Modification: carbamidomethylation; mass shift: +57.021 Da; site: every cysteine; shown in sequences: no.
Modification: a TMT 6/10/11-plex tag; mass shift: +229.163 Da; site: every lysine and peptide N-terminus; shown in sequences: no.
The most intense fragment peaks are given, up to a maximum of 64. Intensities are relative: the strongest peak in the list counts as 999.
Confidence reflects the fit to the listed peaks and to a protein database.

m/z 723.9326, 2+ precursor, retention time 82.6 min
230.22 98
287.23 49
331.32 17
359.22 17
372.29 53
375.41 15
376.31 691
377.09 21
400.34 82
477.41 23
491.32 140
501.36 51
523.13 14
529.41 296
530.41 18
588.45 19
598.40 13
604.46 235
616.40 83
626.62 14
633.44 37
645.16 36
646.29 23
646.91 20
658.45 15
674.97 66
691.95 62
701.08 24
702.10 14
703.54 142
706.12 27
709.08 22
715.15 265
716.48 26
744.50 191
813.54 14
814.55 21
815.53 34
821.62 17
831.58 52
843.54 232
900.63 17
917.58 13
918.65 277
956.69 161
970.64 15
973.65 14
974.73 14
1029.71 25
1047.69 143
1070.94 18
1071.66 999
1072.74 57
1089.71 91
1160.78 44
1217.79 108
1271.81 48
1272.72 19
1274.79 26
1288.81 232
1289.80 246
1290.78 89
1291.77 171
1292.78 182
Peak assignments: y1 +K = 376.31, y2 +D = 491.32, y3 +L = 604.46, y4 +V = 703.54, y5 +Q = 831.58, y6 +S = 918.65, y7 +E = 1047.69, y8 +L = 1160.78, b1 +G = 287.23, b2 +L = 400.34, b3 +E = 529.41, b4 +S = 616.40, b5 +Q = 744.50, b6 +V = 843.54, b7 +L = 956.69, b8 +D = 1071.66, y5-H2O = 813.54, y5-NH3 = 814.55, y6-H2O = 900.63, y7-H2O = 1029.71, b4-H2O = 598.40, a2 = 372.29, a3 = 501.36, a5 = 716.48, a6 = 815.53, precursor-H2O++ = 715.15, b3 13C = 530.41, b8 13C = 1072.74
First choice: GLESQVLDK
ID confidence: 99%
Alternatives: none
Modified residues: only the fixed ones
Molecular formula: C58[13C]8H113N13[15N]2O20
Monoisotopic mass: 1445.8495 Da
Error: +0.8 ppm
Share of listed intensity explained: 70%
Cleavages seen: 8 of 8
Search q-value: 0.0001
Species: Homo sapiens
Measured neutral mass: 1445.851 Da

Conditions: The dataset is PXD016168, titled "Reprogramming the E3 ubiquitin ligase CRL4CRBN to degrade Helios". The sample was prepared from Homo sapiens. Conditions of this sample: run type: fraction series; strain: Jurkat; material: cells; health: T-cell acute lymphoblastic leukemia cell line; time: 4 hours; tmt channels: vehicle (DMSO) x3, ALV1 1 µM, ALV2 1 µM; fraction: 14. For digestion, trypsin was used. Fragmentation by CID; spectra measured on Orbitrap Fusion Lumos. Expect fragment mass errors of up to 0.5 m/z.